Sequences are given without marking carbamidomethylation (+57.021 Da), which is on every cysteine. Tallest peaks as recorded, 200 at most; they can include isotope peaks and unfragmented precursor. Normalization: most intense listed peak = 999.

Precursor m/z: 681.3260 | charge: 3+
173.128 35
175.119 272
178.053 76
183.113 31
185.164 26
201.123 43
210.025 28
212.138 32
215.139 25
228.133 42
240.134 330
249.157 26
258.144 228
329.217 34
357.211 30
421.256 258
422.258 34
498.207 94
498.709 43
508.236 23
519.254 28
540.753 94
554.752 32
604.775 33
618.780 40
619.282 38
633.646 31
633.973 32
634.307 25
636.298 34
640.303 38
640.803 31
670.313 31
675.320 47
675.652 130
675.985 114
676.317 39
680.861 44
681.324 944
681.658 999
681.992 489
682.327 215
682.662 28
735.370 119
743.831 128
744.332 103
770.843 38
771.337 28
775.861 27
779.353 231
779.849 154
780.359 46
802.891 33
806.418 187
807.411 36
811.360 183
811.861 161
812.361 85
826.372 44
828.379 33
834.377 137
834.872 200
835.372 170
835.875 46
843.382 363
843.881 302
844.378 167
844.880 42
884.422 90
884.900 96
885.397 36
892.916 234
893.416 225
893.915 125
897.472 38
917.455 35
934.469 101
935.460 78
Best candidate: GSLVQASEANLQAAQDFVR and a calcium ion in place of two protons (+37.947 Da), position not fixed by the fragments [probable, 90%]
Protein: Inter-alpha-trypsin inhibitor heavy chain H1 (ITIH1, P19827); Protein positions: 342-360
Explained peaks:
| m/z | ion |
|---|---|
| 173.128 | internal-SL-28 |
| 175.119 | y1 |
| 183.113 | internal-SL-18 |
| 201.123 | internal-SL |
| 228.133 | internal-VQ |
| 240.134 | b3-18 |
| 258.144 | b3 |
| 329.217 | a4 |
| 357.211 | b4 |
| 421.256 | y3 |
| 422.258 | y3+i |
| 519.254 | y4-17 |
| 675.320 | parent-18(3+) |
| 675.652 | parent-17(3+) |
| 675.985 | parent-17(3+)+i |
| 676.317 | parent-17(3+)+2i |
| 681.324 | parent(3+) |
| 681.658 | parent(3+)+i |
| 681.992 | parent(3+)+2i |
| 682.327 | parent(3+)+3i |
| 735.370 | y6 |
| 743.831 | y13(2+) |
| 744.332 | y13(2+)+i |
| 770.843 | y14-17(2+) |
| 779.353 | y14(2+) |
| 779.849 | y14(2+)+i |
| 806.418 | y7 |
| 834.377 | y15-18(2+) |
| 834.872 | y15-17(2+) |
| 835.372 | y15-17(2+)+i |
| 835.875 | y15-17(2+)+2i |
| 843.382 | y15(2+) |
| 843.881 | y15(2+)+i |
| 844.378 | y15(2+)+2i |
| 844.880 | y15(2+)+3i |
| 892.916 | y16(2+) |
| 893.416 | y16(2+)+i |
| 893.915 | y16(2+)+2i |
| 917.455 | y8-17 |
| 934.469 | y8 |

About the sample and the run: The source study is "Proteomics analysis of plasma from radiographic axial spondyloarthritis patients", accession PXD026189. Sample source (organism): Homo sapiens. Enzyme used for proteolysis: trypsin. Data acquired on Q Exactive HF.